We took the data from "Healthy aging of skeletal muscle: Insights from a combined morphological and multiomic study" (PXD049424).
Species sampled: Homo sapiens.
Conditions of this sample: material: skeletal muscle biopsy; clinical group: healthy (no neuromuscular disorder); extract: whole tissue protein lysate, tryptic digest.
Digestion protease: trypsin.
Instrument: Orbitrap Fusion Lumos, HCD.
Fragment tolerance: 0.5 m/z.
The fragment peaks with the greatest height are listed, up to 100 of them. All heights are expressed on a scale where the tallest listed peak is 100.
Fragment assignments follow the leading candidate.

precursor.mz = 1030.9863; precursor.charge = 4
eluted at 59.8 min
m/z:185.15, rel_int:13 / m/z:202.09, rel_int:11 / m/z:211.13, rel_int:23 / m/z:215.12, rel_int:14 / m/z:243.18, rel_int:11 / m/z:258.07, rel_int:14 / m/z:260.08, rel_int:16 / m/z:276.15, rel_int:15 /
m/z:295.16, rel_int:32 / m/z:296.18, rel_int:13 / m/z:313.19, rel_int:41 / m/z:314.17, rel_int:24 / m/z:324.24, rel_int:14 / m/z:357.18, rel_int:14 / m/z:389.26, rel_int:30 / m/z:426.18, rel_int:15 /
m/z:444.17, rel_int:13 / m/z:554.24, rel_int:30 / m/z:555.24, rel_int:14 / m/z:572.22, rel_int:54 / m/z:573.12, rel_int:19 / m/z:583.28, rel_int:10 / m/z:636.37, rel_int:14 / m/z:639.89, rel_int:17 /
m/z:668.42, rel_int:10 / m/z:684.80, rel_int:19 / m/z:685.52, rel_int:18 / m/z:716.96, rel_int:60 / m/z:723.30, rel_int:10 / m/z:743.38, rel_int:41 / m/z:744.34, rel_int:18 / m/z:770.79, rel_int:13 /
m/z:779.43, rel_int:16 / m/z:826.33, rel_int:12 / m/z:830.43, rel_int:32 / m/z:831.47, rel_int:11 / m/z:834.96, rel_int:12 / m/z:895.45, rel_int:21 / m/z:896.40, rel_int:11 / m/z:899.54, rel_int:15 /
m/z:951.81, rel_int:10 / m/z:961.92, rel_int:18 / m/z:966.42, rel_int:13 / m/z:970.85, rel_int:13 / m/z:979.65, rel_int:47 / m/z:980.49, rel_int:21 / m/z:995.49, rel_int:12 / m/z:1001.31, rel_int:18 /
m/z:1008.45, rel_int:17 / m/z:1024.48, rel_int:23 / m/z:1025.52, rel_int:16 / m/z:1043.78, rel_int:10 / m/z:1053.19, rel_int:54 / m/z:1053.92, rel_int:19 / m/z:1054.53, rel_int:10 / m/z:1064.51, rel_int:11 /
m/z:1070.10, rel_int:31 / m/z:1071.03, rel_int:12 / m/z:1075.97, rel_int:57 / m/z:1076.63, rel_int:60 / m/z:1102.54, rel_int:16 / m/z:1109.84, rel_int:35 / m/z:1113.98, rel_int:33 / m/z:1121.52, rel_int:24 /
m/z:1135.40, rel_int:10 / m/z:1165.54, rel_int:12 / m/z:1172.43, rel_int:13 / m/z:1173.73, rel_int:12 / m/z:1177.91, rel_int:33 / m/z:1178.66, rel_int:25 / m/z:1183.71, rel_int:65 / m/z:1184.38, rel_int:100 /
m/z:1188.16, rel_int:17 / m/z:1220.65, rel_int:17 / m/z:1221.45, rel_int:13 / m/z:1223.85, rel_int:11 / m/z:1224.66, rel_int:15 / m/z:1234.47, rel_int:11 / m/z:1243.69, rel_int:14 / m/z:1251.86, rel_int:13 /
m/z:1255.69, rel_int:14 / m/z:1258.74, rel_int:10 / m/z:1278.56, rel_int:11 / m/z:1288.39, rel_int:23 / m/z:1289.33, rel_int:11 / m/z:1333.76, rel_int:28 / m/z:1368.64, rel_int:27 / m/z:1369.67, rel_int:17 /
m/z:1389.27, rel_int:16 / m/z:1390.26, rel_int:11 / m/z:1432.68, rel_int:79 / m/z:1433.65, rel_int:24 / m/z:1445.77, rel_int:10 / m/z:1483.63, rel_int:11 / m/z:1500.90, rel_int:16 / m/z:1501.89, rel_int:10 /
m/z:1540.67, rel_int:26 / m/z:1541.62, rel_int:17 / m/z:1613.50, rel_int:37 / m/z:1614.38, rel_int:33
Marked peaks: 258.07 y2-H2O; 260.08 b3; 276.15 y2; 357.18 b4; 389.26 y3; 426.18 b5-H2O; 444.17 b5; 554.24 b6-H2O; 555.24 b6-H2O 13C; 572.22 b6; 573.12 b6 13C; 684.80 y14(2+); 743.38 y7; 744.34 y7 13C; 770.79 y16(2+); 830.43 y8; 831.47 y8 13C; 834.96 y17(2+); 895.45 b9; 896.40 b9 13C; 899.54 y18(2+); 979.65 y19(2+); 1008.45 b19(2+); 1024.48 y10; 1025.52 y10 13C; 1053.19 y20(2+); 1075.97 y30(3+); 1102.54 b11-H2O; 1109.84 y21(2+); 1173.73 y22(2+); 1183.71 y33(3+); 1368.64 y14; 1369.67 y14 13C; 1483.63 y15; 1500.90 y28(2+); 1540.67 y16; 1541.62 y16 13C; 1613.50 y30(2+)
Candidate sequences:
#1 SGDPSQPLLPQHSSLETQLFC[+57.0215]EQGDGGTEGHSPSGILEK picked at isotope +1	0.80
#2 SGDPSQPLLPQ[+0.9840]HSSLETQLFC[+57.0215]EQGDGGTEGHSPSGILEK	0.05
Protein: Band 3 anion transport protein (SLC4A1, P02730)
Position in protein: 181-219
Taxon: Homo sapiens
Measured neutral mass: 4119.916 Da (M+1 peak)